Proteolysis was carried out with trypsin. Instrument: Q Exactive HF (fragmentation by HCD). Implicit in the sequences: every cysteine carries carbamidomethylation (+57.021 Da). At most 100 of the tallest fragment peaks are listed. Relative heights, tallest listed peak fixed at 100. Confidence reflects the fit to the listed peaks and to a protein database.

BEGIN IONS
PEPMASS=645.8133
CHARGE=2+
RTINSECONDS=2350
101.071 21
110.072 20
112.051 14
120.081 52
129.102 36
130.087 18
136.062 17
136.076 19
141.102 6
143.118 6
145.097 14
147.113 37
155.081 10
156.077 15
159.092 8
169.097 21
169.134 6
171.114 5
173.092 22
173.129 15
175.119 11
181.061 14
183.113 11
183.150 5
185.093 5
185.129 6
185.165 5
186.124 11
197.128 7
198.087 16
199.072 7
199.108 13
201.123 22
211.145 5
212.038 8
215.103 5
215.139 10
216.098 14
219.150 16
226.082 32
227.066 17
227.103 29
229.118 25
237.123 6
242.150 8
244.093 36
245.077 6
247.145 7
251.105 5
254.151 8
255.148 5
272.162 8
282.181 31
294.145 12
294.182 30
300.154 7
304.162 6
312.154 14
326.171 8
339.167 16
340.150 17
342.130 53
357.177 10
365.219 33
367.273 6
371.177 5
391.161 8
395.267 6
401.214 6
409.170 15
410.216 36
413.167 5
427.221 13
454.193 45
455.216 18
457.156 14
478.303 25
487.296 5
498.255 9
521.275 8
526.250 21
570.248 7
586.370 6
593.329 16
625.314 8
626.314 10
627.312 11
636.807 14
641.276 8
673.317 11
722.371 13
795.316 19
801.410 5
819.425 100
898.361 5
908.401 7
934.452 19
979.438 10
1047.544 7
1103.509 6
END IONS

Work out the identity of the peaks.
101.07 a1, 120.08 immonium F, 129.10 y1-H2O, 130.09 y1-NH3, 147.11 y1, 185.13 IA internal, 199.11 PE-CO internal, 201.12 DL-CO internal, 216.10 a2, 226.08 b2-H2O, 227.07 b2-NH3, 227.10 PE internal, 229.12 DL internal, 244.09 b2, 245.08 ED internal, 294.18 y2, 300.15 DIA internal, 326.17 LDP internal, 339.17 b3-H2O, 340.15 b3-NH3, 342.13 DPE internal, 357.18 b3, 365.22 y3, 401.21 y7-H2O^2+, 410.22 y7^2+, 454.19 b4-H2O, 455.22 LDPE internal, 457.16 DPED internal, 478.30 y4, 526.25 PEDIA internal, 593.33 y5, 636.81 precursor-H2O^2+, 673.32 PEDIAF internal, 722.37 y6, 795.32 b7-H2O, 801.41 y7-H2O, 819.43 y7, 908.40 b8-H2O, 934.45 y8, 979.44 b9-H2O, 1047.54 y9

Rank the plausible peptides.
QDLDPEDIAFK, 99%

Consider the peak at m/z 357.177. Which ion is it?
m/z 357.177 corresponds to b3, i.e. the first 3 residues (QDL), charge 1+.

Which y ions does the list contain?
y1, y2, y3, y4, y5, y6, y7, y8 and y9.

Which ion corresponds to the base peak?
m/z 819.425 is y7: the last 7 residues (PEDIAFK), charge 1+.